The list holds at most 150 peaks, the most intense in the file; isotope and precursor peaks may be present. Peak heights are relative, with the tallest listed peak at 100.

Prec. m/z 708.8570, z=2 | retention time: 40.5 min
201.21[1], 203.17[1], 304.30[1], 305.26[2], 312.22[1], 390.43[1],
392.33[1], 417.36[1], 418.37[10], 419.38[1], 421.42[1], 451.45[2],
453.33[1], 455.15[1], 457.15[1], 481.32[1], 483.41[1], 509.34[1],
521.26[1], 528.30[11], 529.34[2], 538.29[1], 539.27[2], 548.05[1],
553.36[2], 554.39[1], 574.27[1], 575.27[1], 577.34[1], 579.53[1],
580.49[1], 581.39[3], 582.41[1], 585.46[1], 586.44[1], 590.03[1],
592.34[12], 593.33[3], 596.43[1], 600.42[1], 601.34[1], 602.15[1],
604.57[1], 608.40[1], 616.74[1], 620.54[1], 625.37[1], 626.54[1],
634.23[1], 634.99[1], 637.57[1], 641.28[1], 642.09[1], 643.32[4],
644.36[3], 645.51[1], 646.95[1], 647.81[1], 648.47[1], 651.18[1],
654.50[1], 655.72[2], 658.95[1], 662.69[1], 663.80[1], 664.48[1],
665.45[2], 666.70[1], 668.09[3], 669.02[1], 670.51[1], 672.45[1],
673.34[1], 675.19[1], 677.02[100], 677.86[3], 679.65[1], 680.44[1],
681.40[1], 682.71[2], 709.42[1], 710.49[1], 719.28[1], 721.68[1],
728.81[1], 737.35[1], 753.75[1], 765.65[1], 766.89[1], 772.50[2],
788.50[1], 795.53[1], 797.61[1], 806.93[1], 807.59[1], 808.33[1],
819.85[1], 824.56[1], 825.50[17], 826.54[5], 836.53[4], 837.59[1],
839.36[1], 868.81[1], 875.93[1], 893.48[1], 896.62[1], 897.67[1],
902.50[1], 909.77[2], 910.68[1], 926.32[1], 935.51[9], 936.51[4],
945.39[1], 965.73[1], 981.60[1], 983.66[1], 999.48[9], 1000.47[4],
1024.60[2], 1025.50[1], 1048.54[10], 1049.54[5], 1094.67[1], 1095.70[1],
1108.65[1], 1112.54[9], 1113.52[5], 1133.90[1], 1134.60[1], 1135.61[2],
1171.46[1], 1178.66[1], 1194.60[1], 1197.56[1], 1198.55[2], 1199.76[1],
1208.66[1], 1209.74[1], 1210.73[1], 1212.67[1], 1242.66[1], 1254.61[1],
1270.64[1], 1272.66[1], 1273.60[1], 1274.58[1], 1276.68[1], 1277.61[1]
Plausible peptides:
#1 (+304.21)-LYEDAQM(+15.99)AR (almost certain, 99%)
Modified residues: an iTRAQ 8-plex tag on the N-terminus and oxidation on M7 | Elemental formula: C53[13C]7H97N16[15N]O20S | Monoisotopic mass: 1415.7022 Da | Precursor mass error: -1.9 ppm | Residues the ladder does not order: E3-D4, A5-R9
Matched peaks:
418.37 b1+
419.38 b1+ M+1
553.36 a2+
581.39 b2+
582.41 b2+ M+1
592.34 y5+
593.33 y5+ M+1
825.50 b4+
826.54 b4+ M+1
836.53 y7+
837.59 y7+ M+1
999.48 y8+
1000.47 y8+ M+1

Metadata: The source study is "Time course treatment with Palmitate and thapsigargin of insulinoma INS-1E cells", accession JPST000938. The sample derives from Rattus rattus. Conditions of this sample: material: INS-1E insulinoma cells; strain: INS-1E. The proteins had been digested by trypsin. Instrument used: LTQ Orbitrap Velos. Fragmentation used: CID. Fragment tolerance: 0.5 m/z.